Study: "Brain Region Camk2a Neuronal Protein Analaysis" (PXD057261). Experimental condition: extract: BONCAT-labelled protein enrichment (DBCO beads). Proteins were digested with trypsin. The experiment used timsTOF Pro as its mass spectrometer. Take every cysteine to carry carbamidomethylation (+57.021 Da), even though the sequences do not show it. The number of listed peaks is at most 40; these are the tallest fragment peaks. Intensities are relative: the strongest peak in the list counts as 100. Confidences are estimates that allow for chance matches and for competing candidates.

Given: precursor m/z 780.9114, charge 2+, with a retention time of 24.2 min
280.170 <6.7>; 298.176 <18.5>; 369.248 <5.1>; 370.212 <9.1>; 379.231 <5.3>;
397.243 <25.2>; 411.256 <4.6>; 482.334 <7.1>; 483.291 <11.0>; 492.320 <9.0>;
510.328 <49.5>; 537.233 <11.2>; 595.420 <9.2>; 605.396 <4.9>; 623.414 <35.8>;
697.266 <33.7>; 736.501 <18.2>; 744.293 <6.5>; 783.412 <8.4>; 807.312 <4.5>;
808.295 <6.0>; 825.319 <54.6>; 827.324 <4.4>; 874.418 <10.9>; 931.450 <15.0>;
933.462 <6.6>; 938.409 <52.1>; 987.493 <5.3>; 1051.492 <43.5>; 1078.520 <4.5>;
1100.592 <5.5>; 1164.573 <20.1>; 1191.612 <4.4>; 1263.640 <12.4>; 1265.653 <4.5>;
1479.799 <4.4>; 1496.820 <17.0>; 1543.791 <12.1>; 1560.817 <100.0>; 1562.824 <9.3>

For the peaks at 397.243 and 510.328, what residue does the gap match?
Delta = 113.085; match: leucine or isoleucine (L/I) (residue mass 113.084).

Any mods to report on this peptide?
Yes. Modification list: oxidation on M11.

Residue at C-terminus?
That is lysine (K).

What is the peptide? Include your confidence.
1. PSIVLLLQCDM[Oxidation]QK [99%]

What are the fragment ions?
280.17 -> b3-H2O, 298.18 -> b3, 369.25 -> a4, 379.23 -> b4-H2O, 397.24 -> b4, 482.33 -> a5, 492.32 -> b5-H2O, 510.33 -> b5, 537.23 -> y4, 595.42 -> a6, 605.40 -> b6-H2O, 623.41 -> b6, 697.27 -> y5, 736.50 -> b7, 807.31 -> y6-H2O, 808.30 -> y6-NH3, 825.32 -> y6, 938.41 -> y7, 987.49 -> y8-CH4SO, 1051.49 -> y8, 1164.57 -> y9, 1263.64 -> y10, 1560.82 -> precursor

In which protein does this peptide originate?
Hippocalcin-like protein 4 (Hpcal4, Q8BGZ1), residues 179 to 191.

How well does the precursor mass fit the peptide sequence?
The calculated value is m/z 780.9098, and the resulting error is +2.0 ppm.

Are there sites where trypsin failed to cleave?
None.

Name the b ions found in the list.
b3, b4, b5, b6 and b7.